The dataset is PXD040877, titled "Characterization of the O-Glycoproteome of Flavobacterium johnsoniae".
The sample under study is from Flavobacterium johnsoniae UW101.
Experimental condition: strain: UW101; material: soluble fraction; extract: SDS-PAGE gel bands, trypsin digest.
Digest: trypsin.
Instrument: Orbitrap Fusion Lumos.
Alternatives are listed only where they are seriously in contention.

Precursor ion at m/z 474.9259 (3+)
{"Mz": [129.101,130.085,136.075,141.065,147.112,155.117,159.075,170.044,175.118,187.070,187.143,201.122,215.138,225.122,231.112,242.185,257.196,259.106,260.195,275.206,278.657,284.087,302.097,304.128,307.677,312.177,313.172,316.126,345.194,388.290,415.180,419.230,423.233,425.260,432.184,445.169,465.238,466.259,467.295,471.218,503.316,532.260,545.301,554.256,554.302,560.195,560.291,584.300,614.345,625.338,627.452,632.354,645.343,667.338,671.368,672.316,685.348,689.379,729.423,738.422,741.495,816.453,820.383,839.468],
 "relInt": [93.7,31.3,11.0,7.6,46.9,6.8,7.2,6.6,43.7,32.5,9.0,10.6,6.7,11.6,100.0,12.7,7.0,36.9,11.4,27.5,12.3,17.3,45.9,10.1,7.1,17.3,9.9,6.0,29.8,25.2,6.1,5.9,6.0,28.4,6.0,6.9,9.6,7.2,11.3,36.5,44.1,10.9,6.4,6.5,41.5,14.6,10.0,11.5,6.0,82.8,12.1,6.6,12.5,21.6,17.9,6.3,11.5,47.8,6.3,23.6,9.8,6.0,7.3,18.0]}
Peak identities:
625.34	y5
175.12	y1
554.30	y4
471.22	b4
425.26	y3
738.42	y6
667.34	b6-H2O
839.47	y7
312.18	y2
225.12	b2-NH3
685.35	b6
584.30	b5
313.17	y5++
Best hit: (+26)-SKNDITLAEIHR (medium)
Precursor neutral mass: 1421.756 Da